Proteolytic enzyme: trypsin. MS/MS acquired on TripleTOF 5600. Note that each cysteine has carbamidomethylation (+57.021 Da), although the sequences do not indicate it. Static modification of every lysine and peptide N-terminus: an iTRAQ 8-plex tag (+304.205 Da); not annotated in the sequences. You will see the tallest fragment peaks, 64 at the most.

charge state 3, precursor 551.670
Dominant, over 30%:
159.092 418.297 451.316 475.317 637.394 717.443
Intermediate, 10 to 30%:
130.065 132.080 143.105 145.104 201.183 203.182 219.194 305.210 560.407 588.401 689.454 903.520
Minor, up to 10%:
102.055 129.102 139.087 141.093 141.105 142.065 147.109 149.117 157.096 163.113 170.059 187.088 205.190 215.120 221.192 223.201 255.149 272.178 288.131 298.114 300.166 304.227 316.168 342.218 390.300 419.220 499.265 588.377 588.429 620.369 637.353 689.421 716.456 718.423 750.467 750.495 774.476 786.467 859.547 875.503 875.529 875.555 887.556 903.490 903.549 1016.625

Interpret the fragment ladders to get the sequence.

Precursor at m/z 551.670 and 3+, hence neutral mass 1651.988 Da.

b ladder as read from the N-terminus, with a proton (1.007) as the base:
b1 418.297: +417.290 = L/I with the terminal +304.21
b2 475.317: +57.020 = G
b3 588.401: +113.084 = L/I
b4 717.443: +129.042 = E
b5 903.520: +186.077 = W
Subtracting water and the last b ion from MH+: 731.46 = residues not identified by this step

These steps get as far as LGLEW[731.46], leaving the gaps open. Each L may be isoleucine.

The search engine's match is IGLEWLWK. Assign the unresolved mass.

The gap of 731.46 is LWK[iTRAQ8plex], calculated 731.464.
Its calculated mass is 1651.991 Da, and the precursor gives 1651.988.

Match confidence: very strong, 99%
Fragment ions: 102.055 imm E; 159.092 imm W; 305.210 cleaved tag; 390.300 a1; 418.297 b1; 451.316 y1; 475.317 b2; 560.407 a3; 588.401 b3; 620.369 y2-NH3; 637.394 y2; 717.443 b4; 875.529 a5; 903.520 b5